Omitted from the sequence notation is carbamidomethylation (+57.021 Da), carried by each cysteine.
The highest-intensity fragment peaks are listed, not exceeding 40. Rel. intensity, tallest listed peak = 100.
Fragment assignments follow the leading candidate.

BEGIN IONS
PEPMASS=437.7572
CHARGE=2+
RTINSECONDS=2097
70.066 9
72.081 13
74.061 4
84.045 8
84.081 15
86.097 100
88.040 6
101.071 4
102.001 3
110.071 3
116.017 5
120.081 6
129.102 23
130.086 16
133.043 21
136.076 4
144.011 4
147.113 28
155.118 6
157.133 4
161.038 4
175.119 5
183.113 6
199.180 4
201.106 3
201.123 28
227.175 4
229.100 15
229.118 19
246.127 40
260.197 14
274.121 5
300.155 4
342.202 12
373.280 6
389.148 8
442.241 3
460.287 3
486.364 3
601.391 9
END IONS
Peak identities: 147.113 y_1 +K; 260.197 y_2 +L; 373.280 y_3 +L; 486.364 y_4 +I; 601.391 y_5 +D; 274.121 b_2 +CL; 389.148 b_3 +D; 129.102 y_1-H2O; 130.086 y_1-NH3; 133.043 a_1; 246.127 a_2; 199.180 internal IL-CO; 201.123 internal LD-CO; 227.175 internal IL; 229.118 internal LD; 342.202 internal LDI; 84.081 immonium K-NH3; 86.097 immonium L/I; 88.040 immonium D
Candidates, best first:
1. CLDILLK [99%]
Explained intensity: 76%
Bonds covered: 5 of 6
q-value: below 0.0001
Protein match: Peptidyl-tRNA hydrolase (pth, B6EHH0)
Order taken from the database: C1-L2

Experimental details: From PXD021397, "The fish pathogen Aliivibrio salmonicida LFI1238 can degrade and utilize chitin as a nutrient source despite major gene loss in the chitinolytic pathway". This one is from Aliivibrio salmonicida LFI1238. Recorded for this sample: strain: LFI1238; medium: minimal medium with 1% beta-chitin as sole carbon source; time: mid-exponential phase. Proteins were proteolysed with trypsin. Instrument: Q Exactive, HCD.